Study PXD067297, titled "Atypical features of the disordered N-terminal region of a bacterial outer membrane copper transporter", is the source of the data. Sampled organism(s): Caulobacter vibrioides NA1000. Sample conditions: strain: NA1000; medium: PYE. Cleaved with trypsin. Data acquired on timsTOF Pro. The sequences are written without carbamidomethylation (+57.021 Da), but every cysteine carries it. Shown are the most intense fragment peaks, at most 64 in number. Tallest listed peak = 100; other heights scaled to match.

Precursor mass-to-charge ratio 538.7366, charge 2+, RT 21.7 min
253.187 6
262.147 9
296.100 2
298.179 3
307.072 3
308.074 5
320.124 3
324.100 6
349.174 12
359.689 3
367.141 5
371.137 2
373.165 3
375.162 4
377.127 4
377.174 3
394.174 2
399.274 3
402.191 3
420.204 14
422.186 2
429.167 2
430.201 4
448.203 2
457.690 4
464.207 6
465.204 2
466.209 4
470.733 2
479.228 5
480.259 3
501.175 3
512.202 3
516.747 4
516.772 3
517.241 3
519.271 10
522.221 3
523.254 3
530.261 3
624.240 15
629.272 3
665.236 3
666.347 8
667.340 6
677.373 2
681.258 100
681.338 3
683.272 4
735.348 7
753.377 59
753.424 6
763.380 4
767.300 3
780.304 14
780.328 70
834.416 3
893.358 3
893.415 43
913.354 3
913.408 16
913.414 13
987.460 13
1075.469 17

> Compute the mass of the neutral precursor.
1075.459 Da [(m/z − 1.00728) × 2].

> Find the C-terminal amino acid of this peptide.
K = lysine.

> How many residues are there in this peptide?
9 residues long.

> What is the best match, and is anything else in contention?
YCSFVASDK
ID confidence: 99%
Next best: n/a

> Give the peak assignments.
324.100 (b2+), 349.174 (y3+), 402.191 (y4-H2O+), 420.204 (y4+), 448.203 (y8-H2O++), 519.271 (y5+), 666.347 (y6+), 753.377 (y7+), 913.408 (y8+)

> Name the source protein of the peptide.
Chemotaxis protein methyltransferase (CCNA_00444, A0A0H3C6W0), residues 69 to 77.